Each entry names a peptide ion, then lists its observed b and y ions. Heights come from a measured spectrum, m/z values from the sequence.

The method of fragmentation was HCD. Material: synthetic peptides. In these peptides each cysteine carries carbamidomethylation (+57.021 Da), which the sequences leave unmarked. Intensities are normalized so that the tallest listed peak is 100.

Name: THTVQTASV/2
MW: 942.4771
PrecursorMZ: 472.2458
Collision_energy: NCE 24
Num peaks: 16
118.086 26 y1
205.118 100 y2
239.114 8 b2
276.155 6 y3
284.148 3 b5(2+)
334.672 8 b6(2+)
340.162 4 b3
370.190 14 b7(2+)
377.203 4 y4
413.706 19 b8(2+)
439.230 6 b4
505.262 1 y5
567.289 20 b5
668.336 23 b6
739.373 59 b7
826.405 29 b8

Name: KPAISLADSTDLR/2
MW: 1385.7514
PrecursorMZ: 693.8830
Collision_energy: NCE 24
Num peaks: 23
175.119 5 y1
226.155 14 b2
288.203 100 y2
297.192 6 b3
410.276 20 b4
497.308 4 b5
504.278 1 y4
591.310 18 y5
610.392 9 b6
629.836 37 y12(2+)
681.429 5 b7
706.337 10 y6
777.374 18 y7
796.456 12 b8
883.488 1 b9
890.458 9 y8
977.490 30 y9
984.536 1 b10
1090.574 12 y10
1099.563 56 b11
1161.611 19 y11
1212.647 2 b12
1258.664 19 y12

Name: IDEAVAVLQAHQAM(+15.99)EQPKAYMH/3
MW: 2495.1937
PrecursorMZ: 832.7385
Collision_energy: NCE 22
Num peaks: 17
156.077 49 y1
229.118 13 b2
358.161 12 b3
429.198 44 b4
528.266 41 b5
599.304 49 b6
675.302 14 y11(2+)
698.372 30 b7
743.832 10 y12(2+)
779.350 51 y13(2+)
811.896 15 b15(2+)
843.380 49 y14(2+)
899.922 67 y15(2+)
949.456 58 y16(2+)
984.975 100 y17(2+)
1034.509 39 y18(2+)
1192.062 10 y21(2+)

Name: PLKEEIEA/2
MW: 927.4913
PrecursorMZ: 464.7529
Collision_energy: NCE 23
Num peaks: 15
211.144 18 b2
219.098 25 y2
299.166 3 b5(2+)
332.182 5 y3
339.239 13 b3
355.708 34 b6(2+)
420.229 100 b7(2+)
461.224 1 y4
468.282 10 b4
590.267 1 y5
597.324 38 b5
710.408 68 b6
718.362 41 y6
831.446 28 y7
839.451 20 b7

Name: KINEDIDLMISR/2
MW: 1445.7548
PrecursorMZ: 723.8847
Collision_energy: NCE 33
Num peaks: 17
175.119 27 y1
242.186 10 b2
262.151 16 y2
356.229 4 b3
375.235 4 y3
485.272 5 b4
506.276 10 y4
600.299 11 b5
619.360 41 y5
713.383 5 b6
734.387 25 y6
828.410 11 b7
847.471 34 y7
962.498 35 y8
1091.540 25 y9
1205.583 100 y10
1318.667 34 y11

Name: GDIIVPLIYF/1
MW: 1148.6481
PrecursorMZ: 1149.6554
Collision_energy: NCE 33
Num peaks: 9
286.140 100 b3
329.150 21 y2
399.224 76 b4
442.234 9 y3
498.292 21 b5
595.345 10 b6
652.370 42 y5
708.429 13 b7
821.513 5 b8

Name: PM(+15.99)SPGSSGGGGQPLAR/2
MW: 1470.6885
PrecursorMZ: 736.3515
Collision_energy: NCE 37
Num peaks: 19
175.119 16 y1
245.095 79 b2
246.156 5 y2
332.127 38 b3
456.293 27 y4
522.265 1 y12(2+)
570.791 32 y13(2+)
584.352 3 y5
614.307 6 y14(2+)
641.373 5 y6
698.394 8 y7
755.416 13 y8
812.437 33 y9
899.469 34 y10
986.501 20 y11
1043.523 32 y12
1140.576 100 y13
1227.608 57 y14
1374.643 3 y15

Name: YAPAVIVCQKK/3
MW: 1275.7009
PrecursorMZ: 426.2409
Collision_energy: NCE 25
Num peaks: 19
147.113 3 y1
235.108 19 b2
275.208 1 y2
282.152 1 y4(2+)
331.686 1 y5(2+)
388.228 3 y6(2+)
403.198 1 b4
403.266 1 y3
437.763 7 y7(2+)
473.281 11 y8(2+)
502.266 2 b5
521.807 100 y9(2+)
557.326 11 y10(2+)
563.297 8 y4
615.350 1 b6
662.365 13 y5
775.449 13 y6
874.518 10 y7
945.555 5 y8

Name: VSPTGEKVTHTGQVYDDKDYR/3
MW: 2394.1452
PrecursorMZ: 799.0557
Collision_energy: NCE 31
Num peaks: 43
175.119 4 y1
187.108 16 b2
338.182 100 y2
348.669 1 y5(2+)
406.183 1 y6(2+)
442.230 1 b5
453.209 3 y3
487.714 2 y7(2+)
518.775 1 b10(2+)
537.249 2 y8(2+)
569.299 8 b11(2+)
571.272 2 b6
581.304 11 y4
597.809 1 b12(2+)
601.278 1 y9(2+)
629.789 2 y10(2+)
661.839 8 b13(2+)
680.312 8 y11(2+)
696.331 11 y5
711.373 4 b14(2+)
748.842 5 y12(2+)
792.904 1 b15(2+)
798.436 2 b8
811.358 9 y6
848.900 5 y14(2+)
899.483 2 b9
907.931 1 b17(2+)
912.947 5 y15(2+)
974.421 21 y7
977.469 3 y16(2+)
1005.979 13 y17(2+)
1029.492 7 b19(2+)
1036.542 2 b10
1056.503 9 y18(2+)
1073.490 9 y8
1105.030 20 y19(2+)
1137.590 1 b11
1201.548 3 y9
1258.570 7 y10
1359.618 5 y11
1421.738 1 b14
1496.676 1 y12
1597.724 1 y13

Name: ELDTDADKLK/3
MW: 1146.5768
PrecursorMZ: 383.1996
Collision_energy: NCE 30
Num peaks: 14
147.113 28 y1
243.134 1 b2
252.163 1 y4(2+)
260.197 18 y2
287.682 11 y5(2+)
345.195 19 y6(2+)
388.292 25 y3
395.719 34 y7(2+)
453.232 37 y8(2+)
503.319 33 y4
574.356 63 y5
689.383 100 y6
790.430 8 y7
905.457 5 y8

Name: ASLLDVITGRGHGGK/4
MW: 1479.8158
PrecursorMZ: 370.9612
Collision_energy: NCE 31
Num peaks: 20
131.081 27 y3(2+)
147.113 18 y1
159.076 20 b2
204.134 17 y2
257.140 6 y8(3+)
261.156 29 y3
272.160 10 b3
334.683 17 y7(2+)
385.207 100 y8(2+)
398.215 3 y4
441.749 68 y9(2+)
455.236 8 y5
491.283 39 y10(2+)
500.271 7 b5
548.797 53 y11(2+)
605.339 22 y12(2+)
668.359 22 y7
769.406 64 y8
882.490 32 y9
1096.586 5 y11

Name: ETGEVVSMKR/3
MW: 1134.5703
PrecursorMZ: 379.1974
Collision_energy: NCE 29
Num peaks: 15
175.119 25 y1
217.631 1 y3(2+)
261.147 14 y4(2+)
288.119 4 b3
303.214 10 y2
310.681 22 y5(2+)
360.215 25 y6(2+)
424.737 3 y7(2+)
434.254 14 y3
453.247 21 y8(2+)
503.771 1 y9(2+)
521.286 100 y4
620.355 54 y5
719.423 20 y6
848.466 1 y7

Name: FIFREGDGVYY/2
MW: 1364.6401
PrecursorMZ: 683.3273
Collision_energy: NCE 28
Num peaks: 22
182.081 41 y1
261.160 7 b2
345.145 96 y2
408.228 1 b3
433.214 1 b7(2+)
444.213 1 y3
461.725 4 b8(2+)
501.234 1 y4
511.259 3 b9(2+)
564.329 4 b4
592.790 1 b10(2+)
673.283 1 y6
693.372 2 b5
750.393 1 b6
802.325 1 y7
865.420 14 b7
922.442 25 b8
958.427 3 y8
1021.510 100 b9
1105.495 15 y9
1184.573 20 b10
1218.579 1 y10

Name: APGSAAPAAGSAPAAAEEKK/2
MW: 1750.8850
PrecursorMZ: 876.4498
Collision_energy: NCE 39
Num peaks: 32
147.113 8 y1
169.097 63 b2
226.119 21 b3
275.208 27 y2
313.151 83 b4
384.188 100 b5
404.250 16 y3
455.225 51 b6
533.293 14 y4
552.278 11 b7
600.815 1 y13(2+)
604.330 22 y5
623.315 14 b8
649.341 4 y14(2+)
675.367 18 y6
684.859 1 y15(2+)
694.352 13 b9
746.404 5 y7
751.373 1 b10
838.405 2 b11
840.931 1 y19(2+)
843.457 75 y8
909.442 5 b12
914.494 12 y9
1001.526 9 y10
1058.548 19 y11
1129.585 15 y12
1200.622 9 y13
1297.675 47 y14
1368.712 6 y15
1439.749 1 y16
1583.802 2 y18